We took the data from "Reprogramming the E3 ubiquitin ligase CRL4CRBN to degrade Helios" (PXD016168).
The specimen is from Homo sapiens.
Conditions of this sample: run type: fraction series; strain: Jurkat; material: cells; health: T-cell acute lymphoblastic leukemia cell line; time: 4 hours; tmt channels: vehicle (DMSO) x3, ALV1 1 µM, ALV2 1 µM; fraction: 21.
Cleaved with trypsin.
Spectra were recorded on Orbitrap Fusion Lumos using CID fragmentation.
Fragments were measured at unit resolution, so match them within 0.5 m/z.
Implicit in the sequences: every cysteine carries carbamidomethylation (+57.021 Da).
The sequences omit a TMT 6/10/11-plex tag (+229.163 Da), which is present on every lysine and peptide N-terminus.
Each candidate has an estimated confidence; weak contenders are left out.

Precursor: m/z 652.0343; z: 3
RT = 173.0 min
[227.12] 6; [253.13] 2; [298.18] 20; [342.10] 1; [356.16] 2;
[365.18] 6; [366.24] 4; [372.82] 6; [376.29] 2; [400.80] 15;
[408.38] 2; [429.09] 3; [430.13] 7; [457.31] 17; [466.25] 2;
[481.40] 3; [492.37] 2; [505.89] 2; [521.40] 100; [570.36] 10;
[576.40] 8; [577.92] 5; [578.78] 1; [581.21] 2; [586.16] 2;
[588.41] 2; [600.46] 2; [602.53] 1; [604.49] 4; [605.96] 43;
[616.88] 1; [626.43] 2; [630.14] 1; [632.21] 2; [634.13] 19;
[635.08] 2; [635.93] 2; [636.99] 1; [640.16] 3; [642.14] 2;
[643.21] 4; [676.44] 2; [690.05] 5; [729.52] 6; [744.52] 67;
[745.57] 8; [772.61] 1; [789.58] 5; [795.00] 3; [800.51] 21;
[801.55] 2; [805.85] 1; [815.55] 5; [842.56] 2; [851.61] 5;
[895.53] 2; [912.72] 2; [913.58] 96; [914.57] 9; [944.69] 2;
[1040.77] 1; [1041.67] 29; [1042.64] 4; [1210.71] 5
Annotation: y2 at 253.13, y7^2 at 372.82, b5^2 at 400.80, y8^2 at 408.38, b6^2 at 457.31, y10^2 at 521.40, b8^2 at 570.36, y5 at 576.40, y11^2 at 577.92, b3 at 600.46, y12-18^2 at 604.49, b9^2 at 605.96, b11^2 at 690.05, y7 at 744.52, y7 iso1 at 745.57, y15-18^2 at 789.58, b13^2 at 795.00, b5 at 800.51, b5 iso1 at 801.55, y8 at 815.55, b14^2 at 851.61, b6 at 913.58, b6 iso1 at 914.57, y9 at 944.69, y10 at 1041.67, y10 iso1 at 1042.64, b9 at 1210.71
Top candidate: ELQEALPEAPAPLLPH
How sure: 99%
Mass error: +1.9 ppm
Share of listed intensity explained: 79%
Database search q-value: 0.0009
Neutral mass: 1953.081 Da